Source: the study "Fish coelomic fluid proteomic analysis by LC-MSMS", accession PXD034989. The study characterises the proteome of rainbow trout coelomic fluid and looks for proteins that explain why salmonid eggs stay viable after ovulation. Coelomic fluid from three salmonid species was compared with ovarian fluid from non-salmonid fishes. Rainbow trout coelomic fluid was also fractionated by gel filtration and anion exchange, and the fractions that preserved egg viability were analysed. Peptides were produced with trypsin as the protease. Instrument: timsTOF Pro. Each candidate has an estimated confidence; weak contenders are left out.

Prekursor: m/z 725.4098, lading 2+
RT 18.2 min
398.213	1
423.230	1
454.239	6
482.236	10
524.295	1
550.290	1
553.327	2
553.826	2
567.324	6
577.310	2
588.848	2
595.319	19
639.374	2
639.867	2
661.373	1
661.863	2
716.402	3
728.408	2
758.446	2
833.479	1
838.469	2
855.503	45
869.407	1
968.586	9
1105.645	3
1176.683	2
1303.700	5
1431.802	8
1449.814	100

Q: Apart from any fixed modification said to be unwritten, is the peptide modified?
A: None to report.

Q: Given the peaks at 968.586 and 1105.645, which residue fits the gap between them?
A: Gap: 137.059 | Match: histidine (H) | Residue mass: 137.059

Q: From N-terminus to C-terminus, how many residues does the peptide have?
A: 14 amino acid residues.

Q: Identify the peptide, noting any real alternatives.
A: TATAHLPGSRPTLK
Confidence in the match: confident, 99%
Competing matches: -

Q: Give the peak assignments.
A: 758.446 is y7 | 855.503 is y8 | 968.586 is y9 | 1105.645 is y10 | 553.327 is y10 2+ | 1176.683 is y11 | 588.848 is y11 2+ | 639.374 is y12 2+ | 482.236 is b5 | 595.319 is b6 | 1303.700 is b13 | 838.469 is y8-NH3 | 577.310 is b6-H2O | 454.239 is a5 | 567.324 is a6 | 716.402 is p-H2O 2+ | 1449.814 is p | 398.213 is internal-PGSR | 553.826 is y10 2+ isotope

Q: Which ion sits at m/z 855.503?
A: m/z 855.503 corresponds to y8, i.e. the last 8 residues (PGSRPTLK), charge 1+.

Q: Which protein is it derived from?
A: Vitellogenin 3, phosvitinless (vtg3, A0A8C7M1J7, Oncorhynchus mykiss), residues 1169 to 1182; the same sequence is also encoded elsewhere (other genes: 2).